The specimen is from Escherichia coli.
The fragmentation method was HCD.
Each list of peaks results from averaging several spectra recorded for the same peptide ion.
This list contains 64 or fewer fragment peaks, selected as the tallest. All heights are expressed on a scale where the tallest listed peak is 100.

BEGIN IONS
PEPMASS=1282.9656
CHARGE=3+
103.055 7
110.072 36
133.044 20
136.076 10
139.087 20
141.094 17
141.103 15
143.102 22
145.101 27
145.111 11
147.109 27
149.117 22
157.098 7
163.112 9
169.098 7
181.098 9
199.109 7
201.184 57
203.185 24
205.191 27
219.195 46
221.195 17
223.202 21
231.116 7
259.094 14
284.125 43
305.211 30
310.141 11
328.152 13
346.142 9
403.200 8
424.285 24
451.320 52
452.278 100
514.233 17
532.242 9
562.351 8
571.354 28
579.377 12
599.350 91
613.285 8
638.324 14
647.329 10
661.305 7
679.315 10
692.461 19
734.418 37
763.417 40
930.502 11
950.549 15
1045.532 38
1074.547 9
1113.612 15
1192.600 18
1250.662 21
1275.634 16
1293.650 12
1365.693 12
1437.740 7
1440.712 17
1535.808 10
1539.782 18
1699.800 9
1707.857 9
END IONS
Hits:
* [+304.2054]-FFYPADFTFVC[+57.0215]PTELGDVADHYEELQK[+304.2054], confident
PTMs: an iTRAQ 8-plex tag on the N-terminus, carbamidomethylation on C11 and an iTRAQ 8-plex tag on K27
Formula: C165[13C]14H256N38[15N]2O52S
Calculated mass: 3845.8748 Da
Share of listed intensity explained: 64%
Explained peaks: 451.320 -> y_1 | 579.377 -> y_2 | 692.461 -> y_3 | 950.549 -> y_5 | 1113.612 -> y_6 | 1250.662 -> y_7 | 1365.693 -> y_8 | 1535.808 -> y_10 | 1707.857 -> y_12 | 1074.547 -> y_16²⁺ | 452.278 -> b_1 | 599.350 -> b_2 | 930.502 -> b_5 | 1045.532 -> b_6 | 1192.600 -> b_7 | 1293.650 -> b_8 | 1440.712 -> b_9 | 1539.782 -> b_10 | 1699.800 -> b_11 | 562.351 -> y_2-NH3 | 1275.634 -> b_8-H2O | 424.285 -> a_1 | 571.354 -> a_2 | 734.418 -> a_3 | 141.103 -> int PA-CO | 169.098 -> int PA | 181.098 -> int PT-H2O | 199.109 -> int PT | 259.094 -> int EE | 284.125 -> int PAD | 310.141 -> int PTE-H2O | 328.152 -> int PTE | 532.242 -> int PADFT | 613.285 -> int PTELGD | 679.315 -> int PADFTF | 110.072 -> H immonium | 133.044 -> C(cam) immonium | 136.076 -> Y immonium | 305.211 -> tag ion